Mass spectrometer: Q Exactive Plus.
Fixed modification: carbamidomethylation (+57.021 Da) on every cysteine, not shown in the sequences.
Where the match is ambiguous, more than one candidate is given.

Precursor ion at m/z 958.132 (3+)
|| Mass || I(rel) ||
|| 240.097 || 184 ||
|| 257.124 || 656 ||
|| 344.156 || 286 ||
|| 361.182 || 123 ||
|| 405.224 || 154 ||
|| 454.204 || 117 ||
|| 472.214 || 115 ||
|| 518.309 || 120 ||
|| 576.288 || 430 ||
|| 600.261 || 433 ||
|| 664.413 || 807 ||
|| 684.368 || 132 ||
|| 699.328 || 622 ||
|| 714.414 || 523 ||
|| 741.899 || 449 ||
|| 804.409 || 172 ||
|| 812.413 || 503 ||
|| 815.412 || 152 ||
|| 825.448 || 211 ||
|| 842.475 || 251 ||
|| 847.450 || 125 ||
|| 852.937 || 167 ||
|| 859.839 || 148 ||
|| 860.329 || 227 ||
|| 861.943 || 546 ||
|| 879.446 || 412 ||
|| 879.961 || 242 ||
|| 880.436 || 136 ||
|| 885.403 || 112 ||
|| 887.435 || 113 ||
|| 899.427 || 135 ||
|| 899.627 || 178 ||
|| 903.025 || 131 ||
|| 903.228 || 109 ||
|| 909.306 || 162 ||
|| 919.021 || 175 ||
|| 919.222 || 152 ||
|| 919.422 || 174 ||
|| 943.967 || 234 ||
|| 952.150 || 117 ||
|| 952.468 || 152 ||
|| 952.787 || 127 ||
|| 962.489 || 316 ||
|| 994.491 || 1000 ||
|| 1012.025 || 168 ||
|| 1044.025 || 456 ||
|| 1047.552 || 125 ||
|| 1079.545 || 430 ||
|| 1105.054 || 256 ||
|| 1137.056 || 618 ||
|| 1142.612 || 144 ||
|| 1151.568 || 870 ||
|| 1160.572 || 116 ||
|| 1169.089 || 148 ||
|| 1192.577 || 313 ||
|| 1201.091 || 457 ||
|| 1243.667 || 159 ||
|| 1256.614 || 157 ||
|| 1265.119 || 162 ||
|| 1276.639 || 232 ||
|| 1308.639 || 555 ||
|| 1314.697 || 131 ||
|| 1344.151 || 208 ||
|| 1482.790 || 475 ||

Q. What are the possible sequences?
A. NAASQQDAVTEGAM(+15.99)PAATGKDQPPSTGKK
Confidence in the match: 99%

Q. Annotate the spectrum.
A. 240.097 = b3-NH3 | 257.124 = b3 | 344.156 = b4 | 454.204 = b5-H2O | 472.214 = b5 | 684.368 = y14-H2O(2+) | 714.414 = y7 | 741.899 = y15(2+) | 815.412 = y16(2+) | 825.448 = y8-NH3 | 842.475 = y8 | 847.450 = y18-CH4SO(2+) | 879.446 = y18(2+) | 879.961 = y18(2+) isotope | 885.403 = b9 | 943.967 = y19(2+) | 962.489 = y20-CH4SO(2+) | 994.491 = y20(2+) | 1012.025 = y21-CH4SO(2+) | 1044.025 = y21(2+) | 1047.552 = y22-CH4SO(2+) | 1079.545 = y22(2+) | 1105.054 = y23-CH4SO(2+) | 1137.056 = y23(2+) | 1142.612 = y11 | 1169.089 = y24-CH4SO(2+) | 1192.577 = y24-NH3(2+) | 1201.091 = y24(2+) | 1243.667 = y12 | 1256.614 = y25-NH3(2+) | 1265.119 = y25(2+) | 1276.639 = y26-CH4SO(2+) | 1308.639 = y26(2+) | 1314.697 = y13 | 1344.151 = y27(2+) | 1482.790 = y15

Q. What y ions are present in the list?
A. y7, y8, y11, y12, y13, y15, y16, y18, y19, y20, y21, y22, y23, y24, y25, y26 and y27.

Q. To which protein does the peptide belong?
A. Myb-binding protein 1A (Mybbp1a, Q7TPV4), residues 1195 to 1223.

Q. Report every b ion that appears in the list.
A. b3, b4, b5 and b9.